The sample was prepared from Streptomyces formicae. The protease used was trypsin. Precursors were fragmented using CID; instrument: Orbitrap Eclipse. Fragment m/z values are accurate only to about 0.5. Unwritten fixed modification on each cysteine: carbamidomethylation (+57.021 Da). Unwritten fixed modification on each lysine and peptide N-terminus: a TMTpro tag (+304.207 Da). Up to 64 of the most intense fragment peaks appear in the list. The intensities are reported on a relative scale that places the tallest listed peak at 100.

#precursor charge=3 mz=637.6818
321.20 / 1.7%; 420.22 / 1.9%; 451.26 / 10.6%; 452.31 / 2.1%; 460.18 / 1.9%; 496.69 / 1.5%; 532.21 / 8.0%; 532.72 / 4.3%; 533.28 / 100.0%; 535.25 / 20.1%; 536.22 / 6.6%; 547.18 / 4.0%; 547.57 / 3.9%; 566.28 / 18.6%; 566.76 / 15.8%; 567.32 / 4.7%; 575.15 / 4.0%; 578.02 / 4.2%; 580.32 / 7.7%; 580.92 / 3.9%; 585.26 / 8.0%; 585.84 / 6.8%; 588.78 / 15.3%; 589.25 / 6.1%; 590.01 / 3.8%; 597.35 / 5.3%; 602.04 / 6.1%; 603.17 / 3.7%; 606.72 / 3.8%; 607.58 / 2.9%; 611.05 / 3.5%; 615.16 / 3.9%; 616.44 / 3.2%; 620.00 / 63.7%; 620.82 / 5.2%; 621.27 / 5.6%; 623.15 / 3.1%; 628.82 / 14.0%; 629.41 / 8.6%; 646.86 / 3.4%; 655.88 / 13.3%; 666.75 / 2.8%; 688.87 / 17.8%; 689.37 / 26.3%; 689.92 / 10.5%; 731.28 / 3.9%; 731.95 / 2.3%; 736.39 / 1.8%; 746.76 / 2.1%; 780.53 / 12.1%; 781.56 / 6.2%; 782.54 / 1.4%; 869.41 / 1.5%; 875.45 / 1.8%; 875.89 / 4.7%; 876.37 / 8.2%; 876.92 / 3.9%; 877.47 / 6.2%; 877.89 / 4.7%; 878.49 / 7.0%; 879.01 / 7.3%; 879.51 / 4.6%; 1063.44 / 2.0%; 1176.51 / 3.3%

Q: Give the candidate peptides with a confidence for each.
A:
  DDVREPDESLK (confidence 99%)

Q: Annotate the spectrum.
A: 689.37 y9(2+), 535.25 b2, 566.28 b7(2+), 780.53 y4, 451.26 y1, 536.22 b2 isotope, 781.56 y4 isotope, 452.31 y1 isotope, 420.22 b1

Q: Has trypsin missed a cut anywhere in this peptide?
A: The peptide has 1, after R4.